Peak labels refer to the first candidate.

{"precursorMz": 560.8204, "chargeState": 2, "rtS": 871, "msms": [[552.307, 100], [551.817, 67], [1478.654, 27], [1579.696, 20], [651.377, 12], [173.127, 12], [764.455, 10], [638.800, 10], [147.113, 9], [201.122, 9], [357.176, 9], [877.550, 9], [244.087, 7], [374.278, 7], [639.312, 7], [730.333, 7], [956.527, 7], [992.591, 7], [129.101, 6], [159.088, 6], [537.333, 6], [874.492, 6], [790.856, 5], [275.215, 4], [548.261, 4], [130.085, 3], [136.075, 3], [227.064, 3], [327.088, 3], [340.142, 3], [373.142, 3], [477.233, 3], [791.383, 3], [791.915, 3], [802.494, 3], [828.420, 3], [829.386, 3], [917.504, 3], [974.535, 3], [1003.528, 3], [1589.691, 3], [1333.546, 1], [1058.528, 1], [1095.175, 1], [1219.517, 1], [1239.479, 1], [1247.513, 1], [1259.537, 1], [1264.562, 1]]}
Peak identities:
147.113 y1 +K
374.278 y3 +VK
537.333 y4 +Y
651.377 y5 +N
764.455 y6 +I
877.550 y7 +L
992.591 y8 +D
357.176 b3 +QDL
974.535 b8
129.101 y1-H2O
130.085 y1-NH3
227.064 b2-NH3
730.333 b6-NH3
828.420 b7-H2O
956.527 b8-H2O
551.817 p-H2O^2
552.307 p-NH3^2
136.075 immonium Y
Candidate sequences: {"QDLINYVKK": "99%"}
Modifications: none; Explained intensity: 63%; Bonds covered: 7 of 8; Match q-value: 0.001; Residues the ladder does not order: V7-K8

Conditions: Sample conditions: organism: Schwanniomyces etchellsii; strain: CECT 11406; material: yeast cells. Digestion: trypsin. MS instrument: TripleTOF 6600+.